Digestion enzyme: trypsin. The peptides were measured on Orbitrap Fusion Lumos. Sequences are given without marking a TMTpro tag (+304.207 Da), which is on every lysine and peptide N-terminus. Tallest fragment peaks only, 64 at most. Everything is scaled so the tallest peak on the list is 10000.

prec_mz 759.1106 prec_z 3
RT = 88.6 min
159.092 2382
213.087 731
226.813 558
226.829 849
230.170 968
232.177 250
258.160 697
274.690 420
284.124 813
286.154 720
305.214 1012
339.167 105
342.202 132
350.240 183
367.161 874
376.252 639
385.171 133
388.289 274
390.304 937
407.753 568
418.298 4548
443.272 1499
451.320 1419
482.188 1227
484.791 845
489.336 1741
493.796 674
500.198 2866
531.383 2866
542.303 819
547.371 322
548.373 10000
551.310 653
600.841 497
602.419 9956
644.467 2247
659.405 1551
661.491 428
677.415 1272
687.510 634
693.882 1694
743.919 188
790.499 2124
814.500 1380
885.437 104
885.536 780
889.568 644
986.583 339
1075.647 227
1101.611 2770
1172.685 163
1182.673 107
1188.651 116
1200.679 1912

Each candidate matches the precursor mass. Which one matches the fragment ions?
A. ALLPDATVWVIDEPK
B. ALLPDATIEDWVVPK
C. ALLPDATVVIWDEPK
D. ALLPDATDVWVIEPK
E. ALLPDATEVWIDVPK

D, which is ALLPDATDVWVIEPK.

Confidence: 99%
Fragment ions: 548.373 is y_2, 602.419 is b_3, 500.198 is internal PDATD, 1101.611 is b_8, 159.092 is W immonium, 790.499 is y_4, 1200.679 is b_9, 489.336 is b_2, 659.405 is y_3-H2O, 451.320 is y_1, 814.500 is b_5, 677.415 is y_3, 305.214 is tag ion, 284.124 is internal PDA, 885.536 is b_6, 213.087 is internal PD, 286.154 is internal VW, 258.160 is internal VW-CO, 889.568 is y_5, 376.252 is b_1, 274.690 is y_2^2, 986.583 is b_7, 1075.647 is y_6, 1172.685 is a_9, 385.171 is internal PDAT, 342.202 is internal VIE, 1182.673 is b_9-H2O